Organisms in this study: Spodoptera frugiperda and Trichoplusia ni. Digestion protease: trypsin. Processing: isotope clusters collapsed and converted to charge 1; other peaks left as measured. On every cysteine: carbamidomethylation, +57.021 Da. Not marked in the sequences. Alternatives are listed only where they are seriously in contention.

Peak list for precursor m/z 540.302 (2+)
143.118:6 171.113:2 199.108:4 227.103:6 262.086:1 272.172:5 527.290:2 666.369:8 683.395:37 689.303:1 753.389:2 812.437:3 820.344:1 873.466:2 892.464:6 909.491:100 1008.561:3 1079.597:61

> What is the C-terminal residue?
Residue: arginine (R).

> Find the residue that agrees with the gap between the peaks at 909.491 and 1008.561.
The difference is 99.070, which corresponds to valine (V), residue mass 99.068.

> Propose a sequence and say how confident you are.
AVPEPSARPR [firm]

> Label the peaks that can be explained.
a2 143.118 | b2 171.113 | internal PE-CO 199.108 | internal PE 227.103 | y2 272.172 | y6-NH3 666.369 | y6 683.395 | y7 812.437 | y8-NH3 892.464 | y8 909.491 | y9 1008.561 | prec 1079.597

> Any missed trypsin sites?
It has none.

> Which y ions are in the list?
y2, y6, y7, y8 and y9.

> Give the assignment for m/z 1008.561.
m/z: 1008.561 | Ion: y9 | Description: the last 9 residues (VPEPSARPR), charge 1+